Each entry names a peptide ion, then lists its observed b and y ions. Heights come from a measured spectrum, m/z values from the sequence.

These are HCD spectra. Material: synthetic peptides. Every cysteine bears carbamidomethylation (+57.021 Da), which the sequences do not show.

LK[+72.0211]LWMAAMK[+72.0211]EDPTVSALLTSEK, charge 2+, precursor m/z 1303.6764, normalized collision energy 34
147.11(0.090) [y1]
276.16(0.081) [y2]
314.21(1.000) [b2]
363.19(0.132) [y3]
427.29(0.657) [b3]
464.24(0.394) [y4]
577.32(0.261) [y5]
613.37(0.119) [b4]
690.40(0.121) [y6]
761.44(0.103) [y7]
815.45(0.093) [b6]
848.47(0.411) [y8]
886.49(0.100) [b7]
947.54(0.084) [y9]
1145.64(0.625) [y11]
1260.67(0.226) [y12]
1389.71(0.182) [y13]
1589.83(0.194) [y14]

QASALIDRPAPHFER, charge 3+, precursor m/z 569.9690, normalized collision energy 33
175.12(0.290) [y1]
200.10(0.072) [b2]
226.12(0.010) [y3++]
287.14(0.019) [b3]
294.65(0.019) [y4++]
304.16(0.021) [y2]
343.17(0.058) [y5++]
358.17(0.010) [b4]
427.22(0.031) [y7++]
451.23(0.074) [y3]
505.27(0.454) [y8++]
560.81(0.024) [b11++]
562.78(0.208) [y9++]
588.29(0.050) [y4]
619.33(0.697) [y10++]
675.87(0.629) [y11++]
685.34(0.134) [y5]
702.87(0.017) [b13++]
711.39(0.285) [y12++]
754.90(1.000) [y13++]
756.38(0.029) [y6]
767.39(0.068) [b14++]
790.42(0.244) [y14++]
853.43(0.276) [y7]

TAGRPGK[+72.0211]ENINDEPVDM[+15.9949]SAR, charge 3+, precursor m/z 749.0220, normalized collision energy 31
173.09(0.266) [b2]
175.12(0.342) [y1]
230.11(0.037) [b3]
246.16(0.047) [y2]
333.19(0.056) [y3]
347.66(0.011) [y6++]
370.71(0.069) [b7++]
386.21(0.409) [b4]
396.19(0.801) [y7++]
435.23(0.091) [b8++]
460.71(0.012) [y8++]
480.22(0.186) [y4]
492.25(0.380) [b9++]
548.79(0.371) [b10++]
595.25(0.173) [y5]
605.81(0.073) [b11++]
663.33(0.120) [b12++]
694.32(0.176) [y6]
727.85(0.073) [b13++]
740.40(0.248) [b7]
791.37(1.000) [y7]
869.45(0.092) [b8]
883.42(0.039) [b16++]
920.41(0.157) [y8]
983.49(0.449) [b9]
1000.45(0.035) [b18++]
1035.44(0.321) [y9]
1036.99(0.080) [y18++]
1096.57(0.146) [b10]
1149.48(0.356) [y10]
1210.62(0.101) [b11]
1262.57(0.010) [y11]
1325.64(0.042) [b12]
1376.61(0.005) [y12]
1454.69(0.132) [b13]

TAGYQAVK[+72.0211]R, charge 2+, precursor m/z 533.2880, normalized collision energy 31
173.09(0.769) [b2]
175.12(1.000) [y1]
230.11(0.436) [b3]
337.20(0.050) [y5++]
375.24(0.201) [y2]
393.18(0.047) [b4]
418.73(0.036) [y6++]
447.25(0.021) [y7++]
474.30(0.117) [y3]
521.24(0.023) [b5]
545.34(0.214) [y4]
673.40(0.480) [y5]
691.34(0.063) [b7]
836.46(0.092) [y6]
893.48(0.576) [y7]

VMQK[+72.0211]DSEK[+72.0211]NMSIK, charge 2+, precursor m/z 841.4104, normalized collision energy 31
147.11(0.455) [y1]
231.12(0.361) [b2]
260.20(0.143) [y2]
347.23(0.521) [y3]
359.17(0.429) [b3]
381.18(0.005) [b6++]
396.72(0.024) [y6++]
478.27(0.324) [y4]
559.29(0.159) [b4]
562.27(0.041) [y9++]
592.31(0.356) [y5]
662.33(0.039) [y10++]
668.30(0.004) [b10++]
674.32(0.100) [b5]
726.36(0.133) [y11++]
761.35(0.037) [b6]
768.36(0.018) [b12++]
791.88(0.046) [y12++]
792.43(0.287) [y6]
890.39(0.007) [b7]
921.47(0.227) [y7]
1008.50(0.526) [y8]
1090.51(0.006) [b8]
1123.53(1.000) [y9]
1204.55(0.027) [b9]
1323.65(0.546) [y10]
1335.59(0.015) [b10]
1451.70(0.174) [y11]
1582.75(0.020) [y12]

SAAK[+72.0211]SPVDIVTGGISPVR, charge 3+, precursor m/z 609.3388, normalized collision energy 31
159.08(0.454) [b2]
175.12(0.834) [y1]
230.11(0.075) [b3]
343.20(0.167) [y7++]
371.24(0.205) [y3]
393.73(0.045) [y8++]
414.71(0.022) [b8++]
430.23(0.213) [b4]
443.26(0.007) [y9++]
458.27(0.499) [y4]
471.25(0.053) [b9++]
517.26(0.168) [b5]
520.78(0.165) [b10++]
571.36(0.068) [y5]
655.38(0.043) [y13++]
685.40(1.000) [y7]
713.38(0.100) [b7]
786.45(0.841) [y8]
828.41(0.409) [b8]
885.52(0.094) [y9]
941.49(0.301) [b9]
998.60(0.008) [y10]
1040.56(0.041) [b10]
1113.63(0.085) [y11]

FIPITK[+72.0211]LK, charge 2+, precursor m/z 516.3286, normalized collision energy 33
147.11(0.041) [y1]
260.20(0.066) [y2]
261.16(0.091) [b2]
386.25(0.783) [y6++]
460.31(0.121) [y3]
561.36(0.768) [y4]
674.44(0.329) [y5]
771.50(1.000) [y6]

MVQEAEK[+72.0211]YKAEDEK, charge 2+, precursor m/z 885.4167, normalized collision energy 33
147.11(0.502) [y1]
231.12(0.622) [b2]
276.16(0.817) [y2]
359.17(0.814) [b3]
391.18(0.460) [y3]
488.22(0.427) [b4]
520.22(0.292) [y4]
541.77(0.040) [y8++]
559.25(0.176) [b5]
591.26(0.849) [y5]
606.29(0.042) [y9++]
641.81(0.115) [y10++]
688.30(0.140) [b6]
706.33(0.112) [y11++]
719.36(0.761) [y6]
770.36(0.343) [y12++]
819.90(0.229) [y13++]
882.42(0.882) [y7]
888.41(0.126) [b7]
1051.48(0.101) [b8]
1082.54(0.717) [y8]
1211.58(0.699) [y9]
1250.61(0.125) [b10]
1282.62(1.000) [y10]
1379.65(0.100) [b11]
1411.66(0.771) [y11]
1494.68(0.267) [b12]
1539.72(0.304) [y12]
1623.72(0.043) [b13]

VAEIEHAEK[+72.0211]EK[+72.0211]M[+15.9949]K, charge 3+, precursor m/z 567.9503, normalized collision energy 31
147.11(0.302) [y1]
171.11(0.782) [b2]
294.15(0.129) [y2]
300.16(0.202) [b3]
312.16(0.039) [y4++]
340.17(0.017) [b6++]
375.69(0.012) [b7++]
412.22(0.047) [y5++]
440.21(0.007) [b8++]
494.26(0.329) [y3]
540.27(0.028) [b9++]
580.78(0.365) [y8++]
604.79(0.075) [b10++]
623.31(0.134) [y4]
645.31(0.053) [y9++]
701.85(0.283) [y10++]
750.38(0.011) [b7]
766.37(0.467) [y11++]
778.37(0.005) [b12++]
801.89(1.000) [y12++]
823.42(0.076) [y5]
879.42(0.041) [b8]
952.47(0.203) [y6]
1023.50(0.235) [y7]
1079.54(0.008) [b9]
1160.56(0.113) [y8]
1289.60(0.041) [y9]

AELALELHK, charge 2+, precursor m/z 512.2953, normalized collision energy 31
147.11(0.433) [y1]
201.09(1.000) [b2]
284.17(0.306) [y2]
314.17(0.572) [b3]
320.19(0.008) [y5++]
355.71(0.050) [y6++]
385.21(0.078) [b4]
397.26(0.190) [y3]
412.26(0.317) [y7++]
439.24(0.005) [b8++]
476.78(0.009) [y8++]
526.30(0.161) [y4]
627.33(0.044) [b6]
639.38(0.352) [y5]
710.42(0.580) [y6]
823.50(0.452) [y7]
952.55(0.023) [y8]

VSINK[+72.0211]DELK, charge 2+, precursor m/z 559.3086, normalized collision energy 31
147.11(0.430) [y1]
187.11(0.515) [b2]
260.20(0.210) [y2]
352.69(0.011) [y5++]
389.24(0.118) [y3]
409.72(0.099) [y6++]
414.23(0.238) [b4]
466.26(0.153) [y7++]
486.26(0.037) [b8++]
504.27(0.213) [y4]
509.77(0.066) [y8++]
614.35(0.063) [b5]
704.38(0.337) [y5]
729.38(0.004) [b6]
818.43(1.000) [y6]
858.42(0.019) [b7]
931.51(0.562) [y7]
1018.54(0.823) [y8]

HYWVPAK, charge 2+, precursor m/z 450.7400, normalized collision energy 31
147.11(0.654) [y1]
218.15(0.145) [y2]
293.64(0.047) [b4++]
301.13(0.493) [b2]
315.20(1.000) [y3]
414.27(0.076) [y4]
487.21(0.280) [b3]
586.28(0.507) [b4]
600.35(0.119) [y5]
754.37(0.051) [b6]
763.41(0.170) [y6]